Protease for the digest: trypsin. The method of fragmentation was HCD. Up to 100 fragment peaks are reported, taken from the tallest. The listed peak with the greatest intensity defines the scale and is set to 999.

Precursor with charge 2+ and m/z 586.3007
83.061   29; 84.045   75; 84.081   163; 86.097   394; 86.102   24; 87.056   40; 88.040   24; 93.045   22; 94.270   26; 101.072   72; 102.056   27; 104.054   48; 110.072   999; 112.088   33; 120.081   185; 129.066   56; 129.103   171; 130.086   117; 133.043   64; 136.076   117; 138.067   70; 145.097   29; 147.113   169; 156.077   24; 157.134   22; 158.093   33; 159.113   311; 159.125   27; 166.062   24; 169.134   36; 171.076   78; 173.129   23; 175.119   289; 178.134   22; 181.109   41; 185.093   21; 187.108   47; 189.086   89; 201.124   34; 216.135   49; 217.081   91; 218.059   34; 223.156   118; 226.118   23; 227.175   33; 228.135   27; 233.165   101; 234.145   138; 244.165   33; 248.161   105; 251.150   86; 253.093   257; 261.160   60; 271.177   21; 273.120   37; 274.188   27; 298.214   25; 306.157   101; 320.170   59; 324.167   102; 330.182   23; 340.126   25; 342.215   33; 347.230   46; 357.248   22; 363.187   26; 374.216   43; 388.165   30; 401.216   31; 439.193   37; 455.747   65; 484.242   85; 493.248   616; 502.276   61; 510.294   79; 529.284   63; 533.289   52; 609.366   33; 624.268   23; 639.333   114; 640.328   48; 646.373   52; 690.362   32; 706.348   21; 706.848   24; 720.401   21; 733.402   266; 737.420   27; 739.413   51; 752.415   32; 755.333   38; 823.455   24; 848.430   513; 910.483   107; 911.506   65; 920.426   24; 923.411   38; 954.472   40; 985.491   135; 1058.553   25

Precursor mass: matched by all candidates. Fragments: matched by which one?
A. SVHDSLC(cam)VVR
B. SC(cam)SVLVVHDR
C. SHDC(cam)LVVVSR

Candidate A, SVHDSLC(cam)VVR.

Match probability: 99%
Interpreted peaks:
ion	m/z
y1	175.119
y2	274.188
y4	533.289
y5	646.373
y6	733.402
y7	848.430
y8	985.491
y8(2+)	493.248
b2	187.108
b3	324.167
b4	439.193
y1-NH3	158.093
y8-H2O(2+)	484.242
b3-H2O	306.157
a2	159.113
int(SL-CO)	173.129
int(SL)	201.124
int(HD)	253.093
int(HDS)	340.126
imm L/I	86.097
imm D	88.040
imm H	110.072
imm R-NH3	112.088
imm C(cam)	133.043
Likely also present: TDGC(cam)QVYLSK, 2+, precursor 585.78. Ions: y1 147.113, b2 217.081, y2 234.145, y3 347.230, y4 510.294, y5 609.366, y6 737.420, y8 954.472